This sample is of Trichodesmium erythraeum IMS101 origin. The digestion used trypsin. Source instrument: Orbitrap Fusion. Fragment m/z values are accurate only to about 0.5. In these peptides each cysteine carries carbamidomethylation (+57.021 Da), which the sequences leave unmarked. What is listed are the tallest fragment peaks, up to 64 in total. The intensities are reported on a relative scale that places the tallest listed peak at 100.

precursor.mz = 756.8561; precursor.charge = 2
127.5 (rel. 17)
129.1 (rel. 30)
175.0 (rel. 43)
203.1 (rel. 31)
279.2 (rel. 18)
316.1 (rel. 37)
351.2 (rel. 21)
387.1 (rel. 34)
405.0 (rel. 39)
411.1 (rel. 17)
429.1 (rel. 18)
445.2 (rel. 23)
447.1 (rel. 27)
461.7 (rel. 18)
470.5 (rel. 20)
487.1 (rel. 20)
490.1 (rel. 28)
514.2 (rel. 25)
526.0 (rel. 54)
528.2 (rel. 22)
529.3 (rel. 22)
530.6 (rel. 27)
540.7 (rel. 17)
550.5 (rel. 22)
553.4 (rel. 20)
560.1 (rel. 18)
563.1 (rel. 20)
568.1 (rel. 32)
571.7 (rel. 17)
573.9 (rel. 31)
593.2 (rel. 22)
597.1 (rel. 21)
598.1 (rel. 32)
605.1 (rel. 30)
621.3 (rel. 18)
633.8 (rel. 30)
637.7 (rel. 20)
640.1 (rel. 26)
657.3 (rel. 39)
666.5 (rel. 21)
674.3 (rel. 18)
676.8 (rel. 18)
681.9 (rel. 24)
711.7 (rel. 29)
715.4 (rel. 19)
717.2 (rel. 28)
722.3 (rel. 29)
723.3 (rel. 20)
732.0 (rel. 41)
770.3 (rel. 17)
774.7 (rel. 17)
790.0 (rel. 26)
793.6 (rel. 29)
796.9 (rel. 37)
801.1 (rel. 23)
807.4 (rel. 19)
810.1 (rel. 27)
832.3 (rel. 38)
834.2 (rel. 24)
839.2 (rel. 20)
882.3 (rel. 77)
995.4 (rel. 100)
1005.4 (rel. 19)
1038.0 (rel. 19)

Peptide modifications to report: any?
None to report.

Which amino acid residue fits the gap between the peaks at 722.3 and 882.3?
Gap: 160.0 | Match: cysteine (C) with carbamidomethylation | Residue mass: 160.0

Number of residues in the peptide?
Residues: 14.

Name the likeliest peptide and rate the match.
AMSDIICTSSNSVK (99%)

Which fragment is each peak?
447.1: y4; 621.3: y6 +SS; 722.3: y7 +T; 882.3: y8 +C; 995.4: y9 +I; 203.1: b2 +AM; 405.0: b4 +SD; 129.1: y1-H2O; 429.1: y4-H2O; 387.1: b4-H2O; 175.0: a2; 490.1: a5

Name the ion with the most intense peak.
The annotation at m/z 995.4 is y9, which stands for the last 9 residues (ICTSSNSVK), charge 1+.